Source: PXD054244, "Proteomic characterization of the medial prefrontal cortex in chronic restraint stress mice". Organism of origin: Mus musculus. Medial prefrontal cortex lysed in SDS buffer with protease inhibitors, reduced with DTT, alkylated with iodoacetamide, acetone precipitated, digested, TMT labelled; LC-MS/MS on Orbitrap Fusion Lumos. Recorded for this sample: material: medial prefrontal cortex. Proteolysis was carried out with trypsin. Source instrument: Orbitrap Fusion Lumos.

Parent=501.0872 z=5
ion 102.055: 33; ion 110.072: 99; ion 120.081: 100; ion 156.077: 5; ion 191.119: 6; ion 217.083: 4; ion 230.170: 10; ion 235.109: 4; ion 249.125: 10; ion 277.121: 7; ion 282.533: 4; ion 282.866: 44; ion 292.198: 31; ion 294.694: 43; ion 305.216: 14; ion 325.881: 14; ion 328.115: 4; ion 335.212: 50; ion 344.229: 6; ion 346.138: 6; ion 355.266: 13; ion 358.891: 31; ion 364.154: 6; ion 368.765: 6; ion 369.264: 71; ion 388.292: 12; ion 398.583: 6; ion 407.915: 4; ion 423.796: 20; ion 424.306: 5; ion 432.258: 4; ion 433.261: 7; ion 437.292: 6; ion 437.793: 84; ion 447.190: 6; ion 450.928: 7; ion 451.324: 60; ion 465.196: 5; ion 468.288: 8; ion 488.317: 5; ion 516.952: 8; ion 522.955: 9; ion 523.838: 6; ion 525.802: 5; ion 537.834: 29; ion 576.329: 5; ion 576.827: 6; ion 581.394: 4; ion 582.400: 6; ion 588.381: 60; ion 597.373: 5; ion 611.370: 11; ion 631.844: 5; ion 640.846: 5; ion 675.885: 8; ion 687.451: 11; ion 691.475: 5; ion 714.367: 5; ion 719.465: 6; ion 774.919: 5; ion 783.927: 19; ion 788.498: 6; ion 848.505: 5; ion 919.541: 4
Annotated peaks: {"y1": 451.32, "y2": 588.38, "y2^2": 294.69, "y3": 687.45, "y3^2": 344.23, "y4": 788.50, "y5^2": 468.29, "y6^2": 525.80, "y7^2": 576.33, "y8^2": 640.85, "b1^2": 369.26, "b2^2": 437.79, "b2^3": 292.20, "b3^3": 335.21, "b4^2": 537.83, "b4^3": 358.89, "b5^2": 611.37, "b5^3": 407.92, "b6^2": 675.89, "b6^3": 450.93, "b8^2": 783.93, "b8^3": 522.96, "y8-H2O^2": 631.84, "b8-H2O^2": 774.92, "int(TD)": 217.08, "int(FT)": 249.13, "int(FE)": 277.12, "int(TDF-H2O)": 346.14, "int(TDF)": 364.15, "int(TDFT)": 465.20, "immonium E": 102.06, "immonium H": 110.07, "immonium F": 120.08, "intact tag": 305.22, "y7^2 isotope": 576.83}
Best candidate: (+304.21)-K(+304.21)HEAFETDFTVHK(+304.21)
Certainty: very high, 99%
Not ruled out: none
Molecular formula: C96[13C]21H180N22[15N]6O31
Theoretical neutral mass: 2500.3896 Da
Backbone bonds with an ion: 12 of 12
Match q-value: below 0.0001
Observed mass: 2500.400 Da